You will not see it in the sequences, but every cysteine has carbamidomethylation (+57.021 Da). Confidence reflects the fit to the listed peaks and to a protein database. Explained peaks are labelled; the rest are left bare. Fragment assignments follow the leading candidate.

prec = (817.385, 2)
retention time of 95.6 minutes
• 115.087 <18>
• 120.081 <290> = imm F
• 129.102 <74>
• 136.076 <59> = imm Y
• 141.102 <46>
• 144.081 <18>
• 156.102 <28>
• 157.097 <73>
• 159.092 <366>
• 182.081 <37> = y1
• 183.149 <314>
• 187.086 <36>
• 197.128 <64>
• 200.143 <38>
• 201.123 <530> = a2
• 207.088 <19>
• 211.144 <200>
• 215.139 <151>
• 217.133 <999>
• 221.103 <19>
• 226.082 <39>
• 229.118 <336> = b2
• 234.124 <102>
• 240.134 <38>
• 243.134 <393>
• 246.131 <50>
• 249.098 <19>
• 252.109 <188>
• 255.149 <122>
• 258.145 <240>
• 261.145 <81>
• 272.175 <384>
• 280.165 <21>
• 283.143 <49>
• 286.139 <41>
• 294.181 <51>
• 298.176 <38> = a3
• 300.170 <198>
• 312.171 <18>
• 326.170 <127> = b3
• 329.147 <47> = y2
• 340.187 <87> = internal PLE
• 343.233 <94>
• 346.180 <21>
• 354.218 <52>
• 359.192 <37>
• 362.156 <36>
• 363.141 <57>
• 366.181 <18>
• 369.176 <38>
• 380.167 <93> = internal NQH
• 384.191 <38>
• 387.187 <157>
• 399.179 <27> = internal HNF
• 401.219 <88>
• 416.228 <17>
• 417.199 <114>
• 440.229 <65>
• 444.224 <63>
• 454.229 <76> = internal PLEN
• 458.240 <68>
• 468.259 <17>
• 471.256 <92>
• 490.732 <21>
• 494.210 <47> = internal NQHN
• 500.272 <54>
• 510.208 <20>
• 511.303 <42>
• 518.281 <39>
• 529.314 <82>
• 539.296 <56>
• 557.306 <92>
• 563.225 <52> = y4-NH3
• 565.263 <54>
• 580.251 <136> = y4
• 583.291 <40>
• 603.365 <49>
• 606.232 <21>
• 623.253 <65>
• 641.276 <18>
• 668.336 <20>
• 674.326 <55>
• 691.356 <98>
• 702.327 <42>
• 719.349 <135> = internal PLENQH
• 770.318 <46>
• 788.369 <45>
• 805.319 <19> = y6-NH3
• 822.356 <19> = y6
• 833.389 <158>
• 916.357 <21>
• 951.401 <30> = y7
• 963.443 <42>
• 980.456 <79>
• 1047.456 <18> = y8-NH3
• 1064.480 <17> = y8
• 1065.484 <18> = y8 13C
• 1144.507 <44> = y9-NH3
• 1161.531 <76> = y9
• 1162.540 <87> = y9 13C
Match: DLPFPLENQHNFY
Match confidence: 0.95
Competing matches: none
Monoisotopic mass: 1632.7573 Da | Protein match: D-2-hydroxyglutarate--pyruvate transhydrogenase DLD3 (DLD3, P39976) | Location: 295-307 | Protein's organism: Saccharomyces cerevisiae | Cleavage: one end was not made by the enzyme

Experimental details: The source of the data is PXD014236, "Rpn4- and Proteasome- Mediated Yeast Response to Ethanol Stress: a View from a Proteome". Source species: Saccharomyces cerevisiae. Experimental condition: medium: YPD. Digested with trypsin. Note that the instrument was Q Exactive HF.